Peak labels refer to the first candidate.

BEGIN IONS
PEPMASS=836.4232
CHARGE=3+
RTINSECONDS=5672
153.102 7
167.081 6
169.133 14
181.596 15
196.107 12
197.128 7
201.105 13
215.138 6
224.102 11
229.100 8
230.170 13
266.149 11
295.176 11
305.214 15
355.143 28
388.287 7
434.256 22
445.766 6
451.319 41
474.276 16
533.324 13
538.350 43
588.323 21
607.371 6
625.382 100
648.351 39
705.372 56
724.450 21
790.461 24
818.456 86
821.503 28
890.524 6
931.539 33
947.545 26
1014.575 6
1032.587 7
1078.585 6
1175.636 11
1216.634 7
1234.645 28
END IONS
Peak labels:
* 169.133 = PV-CO internal
* 197.128 = PV internal
* 201.105 = PM-CO internal
* 215.138 = LT internal
* 229.100 = PM internal
* 305.214 = cleaved tag
* 434.256 = b1
* 445.766 = y6-H3PO4(2+)
* 451.319 = y1
* 474.276 = y7-H3PO4(2+)
* 533.324 = b2
* 538.350 = y2
* 588.323 = y9-H3PO4(2+)
* 607.371 = y3-H2O
* 625.382 = y3
* 648.351 = b3
* 705.372 = b4
* 724.450 = y4
* 790.461 = a5
* 818.456 = b5
* 821.503 = y5
* 890.524 = y6-H3PO4
* 931.539 = b6
* 947.545 = y7-H3PO4
* 1014.575 = b7-H2O
* 1032.587 = b7
* 1078.585 = y8-H3PO4
* 1175.636 = y9-H3PO4
* 1216.634 = b9-H2O
* 1234.645 = b9
Putative IDs:
#1 [TMTpro]-EVDGLLTSDPMGS[Phospho]PVSSK[TMTpro]	confident, 99%
Calculated monoisotopic mass: 2506.2523 Da
Precursor error: -1.8 ppm
Backbone bonds with an ion: 13 of 17
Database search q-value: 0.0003
Protein's organism: Mus musculus
Precursor neutral mass: 2506.248 Da

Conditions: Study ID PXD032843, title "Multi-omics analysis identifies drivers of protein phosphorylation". In terms of species, the sample is from Mus musculus. The sample: strain: Collaborative Cross strains (mixed in multiplex); material: heart; treatment: fasted 6 hours; extract: Fe-NTA phosphopeptide enrichment; multiplexed samples: male and female mice of 58 Collaborative Cross strains plus pooled reference. The digesting enzyme was trypsin. For these spectra the fragmentation method was HCD.